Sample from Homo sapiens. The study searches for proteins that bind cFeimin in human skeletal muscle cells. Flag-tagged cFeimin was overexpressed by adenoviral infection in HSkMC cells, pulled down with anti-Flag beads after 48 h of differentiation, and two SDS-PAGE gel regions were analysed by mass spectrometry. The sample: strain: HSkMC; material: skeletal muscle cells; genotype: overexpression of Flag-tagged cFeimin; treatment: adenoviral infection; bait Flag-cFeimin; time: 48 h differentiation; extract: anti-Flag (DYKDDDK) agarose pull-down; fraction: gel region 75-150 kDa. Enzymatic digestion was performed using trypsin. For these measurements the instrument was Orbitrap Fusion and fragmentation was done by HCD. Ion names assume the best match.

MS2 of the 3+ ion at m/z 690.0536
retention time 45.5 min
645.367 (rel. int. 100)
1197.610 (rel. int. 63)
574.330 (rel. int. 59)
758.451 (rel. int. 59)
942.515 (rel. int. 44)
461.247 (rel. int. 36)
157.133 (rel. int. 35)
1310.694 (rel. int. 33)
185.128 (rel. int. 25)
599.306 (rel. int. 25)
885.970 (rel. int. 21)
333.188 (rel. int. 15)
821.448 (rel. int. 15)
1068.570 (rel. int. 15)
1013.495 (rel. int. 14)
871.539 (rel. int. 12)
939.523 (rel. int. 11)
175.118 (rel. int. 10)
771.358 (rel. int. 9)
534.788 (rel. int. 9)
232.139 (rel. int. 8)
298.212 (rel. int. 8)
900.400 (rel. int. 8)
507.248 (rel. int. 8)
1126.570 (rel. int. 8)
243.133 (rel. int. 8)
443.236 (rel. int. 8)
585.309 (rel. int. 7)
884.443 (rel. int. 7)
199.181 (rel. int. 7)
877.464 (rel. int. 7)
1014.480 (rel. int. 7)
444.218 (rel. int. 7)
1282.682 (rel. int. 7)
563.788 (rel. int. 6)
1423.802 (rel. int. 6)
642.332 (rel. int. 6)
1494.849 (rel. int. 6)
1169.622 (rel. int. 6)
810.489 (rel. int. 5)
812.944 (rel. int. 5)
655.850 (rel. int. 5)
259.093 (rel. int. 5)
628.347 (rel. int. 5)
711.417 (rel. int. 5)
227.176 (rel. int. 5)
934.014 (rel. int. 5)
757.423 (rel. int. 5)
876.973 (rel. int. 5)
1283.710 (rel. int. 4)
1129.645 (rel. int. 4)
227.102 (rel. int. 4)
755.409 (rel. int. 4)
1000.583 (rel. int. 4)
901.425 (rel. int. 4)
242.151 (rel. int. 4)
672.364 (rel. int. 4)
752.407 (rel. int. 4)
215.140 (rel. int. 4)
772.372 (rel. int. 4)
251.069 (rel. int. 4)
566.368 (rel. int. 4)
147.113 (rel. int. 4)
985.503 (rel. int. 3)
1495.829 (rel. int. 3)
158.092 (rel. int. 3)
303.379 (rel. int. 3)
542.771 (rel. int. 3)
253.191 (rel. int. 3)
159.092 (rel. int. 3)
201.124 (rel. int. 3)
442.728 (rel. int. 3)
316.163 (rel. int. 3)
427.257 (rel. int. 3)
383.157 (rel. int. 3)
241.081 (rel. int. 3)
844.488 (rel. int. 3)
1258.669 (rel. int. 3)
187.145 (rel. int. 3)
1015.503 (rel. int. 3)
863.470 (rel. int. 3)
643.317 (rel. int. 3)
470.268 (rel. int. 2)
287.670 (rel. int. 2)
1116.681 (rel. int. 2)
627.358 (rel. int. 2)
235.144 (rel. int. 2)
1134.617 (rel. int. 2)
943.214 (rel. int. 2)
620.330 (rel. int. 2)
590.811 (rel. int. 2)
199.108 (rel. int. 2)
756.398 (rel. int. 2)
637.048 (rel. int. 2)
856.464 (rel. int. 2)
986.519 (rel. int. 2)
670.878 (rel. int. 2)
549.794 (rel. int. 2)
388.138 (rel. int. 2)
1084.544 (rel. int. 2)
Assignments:
157.133	a2
158.092	y1-NH3
175.118	y1
185.128	b2
199.181	int. LL-CO
215.140	int. LE-CO
227.176	int. LL
232.139	y2
241.081	int. EE-H2O
242.151	int. LQ
243.133	int. LE
259.093	int. EE
287.670	y5++
298.212	b3
316.163	y3-NH3
333.188	y3
388.138	int. EEE
427.257	b4
443.236	y4-H2O
444.218	y4-NH3
461.247	y4
470.268	b8++
534.788	b9++
574.330	y5
599.306	b10++
627.358	y6-H2O
628.347	y6-NH3
645.367	y6
655.850	b11++
711.417	b6
757.423	y13++
758.451	y7
810.489	b7
812.944	y14-NH3++
821.448	y14++
871.539	y8
876.973	y15-H2O++
877.464	y15-NH3++
885.970	y15++
939.523	b8
942.515	y16++
1000.583	y9
1068.570	b9
1169.622	a10
1197.610	b10
1258.669	y11
1310.694	b11
1495.829	y13-H2O
Rank 1: ALLEQRVEEELLALQTGR
Confidence: 99%
Modified residues: none
Molecular formula: C89H154N26O30
Precursor error: +3.2 ppm
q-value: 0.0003